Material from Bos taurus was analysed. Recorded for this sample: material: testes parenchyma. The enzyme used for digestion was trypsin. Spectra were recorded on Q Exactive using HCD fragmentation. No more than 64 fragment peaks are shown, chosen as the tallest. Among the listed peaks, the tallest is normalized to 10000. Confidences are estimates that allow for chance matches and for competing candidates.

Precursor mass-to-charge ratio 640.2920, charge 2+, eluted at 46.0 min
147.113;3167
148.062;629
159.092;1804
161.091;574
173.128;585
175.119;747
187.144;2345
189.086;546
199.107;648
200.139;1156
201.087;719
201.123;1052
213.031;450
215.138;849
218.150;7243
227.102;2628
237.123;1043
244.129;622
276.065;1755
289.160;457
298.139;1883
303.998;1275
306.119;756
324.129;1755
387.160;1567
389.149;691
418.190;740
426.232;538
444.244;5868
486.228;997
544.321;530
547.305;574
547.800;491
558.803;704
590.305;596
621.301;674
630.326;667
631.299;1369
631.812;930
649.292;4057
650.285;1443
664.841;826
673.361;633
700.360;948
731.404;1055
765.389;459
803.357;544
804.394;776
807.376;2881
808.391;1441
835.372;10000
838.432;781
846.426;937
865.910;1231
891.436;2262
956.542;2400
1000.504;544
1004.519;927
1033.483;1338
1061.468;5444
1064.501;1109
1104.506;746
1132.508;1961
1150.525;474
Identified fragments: 175.12 y1 +R | 544.32 y4 +IQQ | 673.36 y5 +E | 804.39 y6 +M | 891.44 y7 +S | 1004.52 y8 +I | 276.07 b2 +C(cam)D | 389.15 b3 +I
Rank 1: C(cam)DISMEIQQR
Confidence: 0.90
Modifications: carbamidomethylation on C1; Calculated mass: 1278.5697 Da; Error: -0.2 ppm; Cleavages seen: 6 of 9; Measured neutral mass: 1278.569 Da; Order not fixed by the main ion series: C1-D2, I7-Q9
Another precursor seems to contribute: RDDVYWPEAK, charge 2, m/z 639.81; its peaks: 147.11 y1 | 218.15 y2 | 387.16 b3 | 444.24 y4 | 486.23 b4 | 630.33 y5 | 649.29 b5 | 835.37 b6 | 1061.47 b8 | 1132.51 b9